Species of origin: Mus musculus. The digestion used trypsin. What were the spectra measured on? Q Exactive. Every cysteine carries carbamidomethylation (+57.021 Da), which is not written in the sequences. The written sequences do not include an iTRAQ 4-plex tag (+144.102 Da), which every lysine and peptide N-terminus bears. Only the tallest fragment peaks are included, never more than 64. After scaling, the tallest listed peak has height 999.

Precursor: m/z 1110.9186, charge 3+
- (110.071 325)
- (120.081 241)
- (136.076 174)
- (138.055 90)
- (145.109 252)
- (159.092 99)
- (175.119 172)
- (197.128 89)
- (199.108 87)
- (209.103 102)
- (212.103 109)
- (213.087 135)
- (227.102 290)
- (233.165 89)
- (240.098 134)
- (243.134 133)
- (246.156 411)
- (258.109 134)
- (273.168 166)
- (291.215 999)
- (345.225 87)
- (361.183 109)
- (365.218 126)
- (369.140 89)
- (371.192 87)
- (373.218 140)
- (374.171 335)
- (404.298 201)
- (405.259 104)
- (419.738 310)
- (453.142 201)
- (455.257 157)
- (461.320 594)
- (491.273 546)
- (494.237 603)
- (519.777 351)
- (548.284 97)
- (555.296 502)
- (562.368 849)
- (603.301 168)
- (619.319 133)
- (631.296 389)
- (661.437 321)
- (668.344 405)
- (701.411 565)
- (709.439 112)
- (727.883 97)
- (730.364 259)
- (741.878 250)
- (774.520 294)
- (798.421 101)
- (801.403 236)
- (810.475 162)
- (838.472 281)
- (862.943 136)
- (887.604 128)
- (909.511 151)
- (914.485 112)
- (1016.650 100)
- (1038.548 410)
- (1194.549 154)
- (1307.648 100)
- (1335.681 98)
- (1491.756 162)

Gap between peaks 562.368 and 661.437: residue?
A gap of 99.069 fits valine (V), residue mass 99.068.

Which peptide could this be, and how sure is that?
#1 QFAPIHAEAPEFIEM(ox)SVEQEILVTGIK (confident)

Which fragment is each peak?
291.22: y1, 562.37: y4, 461.32: y3, 701.41: b5, 491.27: b3, 555.30: b9^2, 1038.55: b8, 668.34: b11^2, 519.78: b8^2, 374.17: internal PEF, 110.07: H immonium, 661.44: y5, 419.74: b6^2, 774.52: y6, 227.10: internal PE, 838.47: b6, 145.11: tag ion, 741.88: b12^2, 120.08: F immonium, 404.30: y2, 273.17: b1, 810.48: a6, 455.26: b7^2, 909.51: b7, 862.94: b14^2, 258.11: internal EQ, 240.10: internal EQ-H2O, 619.32: internal PIHAEA, 243.13: internal IE, 887.60: y7, 209.10: internal HA, 798.42: b13^2, 1016.65: y8, 1335.68: b11, 548.28: internal PIHAE, 371.19: internal QEI, 199.11: internal PE-CO

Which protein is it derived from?
ATP synthase F(1) complex catalytic subunit beta, mitochondrial (Atp5f1b, P56480), residues 162 to 188.